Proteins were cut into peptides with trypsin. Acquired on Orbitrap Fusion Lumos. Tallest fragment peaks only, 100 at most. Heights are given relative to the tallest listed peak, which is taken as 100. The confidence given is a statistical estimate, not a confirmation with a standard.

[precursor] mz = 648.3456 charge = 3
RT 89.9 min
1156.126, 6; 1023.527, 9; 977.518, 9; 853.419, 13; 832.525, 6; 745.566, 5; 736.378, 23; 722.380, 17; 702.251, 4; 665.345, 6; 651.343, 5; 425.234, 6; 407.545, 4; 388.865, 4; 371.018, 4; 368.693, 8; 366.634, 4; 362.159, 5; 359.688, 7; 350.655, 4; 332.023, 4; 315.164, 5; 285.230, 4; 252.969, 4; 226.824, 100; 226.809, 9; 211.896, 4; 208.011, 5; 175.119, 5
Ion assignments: y1 175.119, y5 651.343, y6 722.380, y7 853.419, y9 1023.527, b4 665.345, b5 736.378, b8 977.518
Assignment: [TMTpro]-N[Deamidated]GSTAIAGIMAESFLR, 90%
Elemental formula: C78[13C]7H140N20[15N]2O27S
Theoretical neutral mass: 1942.0155 Da
Precursor mass error: -0.2 ppm
Share of listed intensity explained: 30%
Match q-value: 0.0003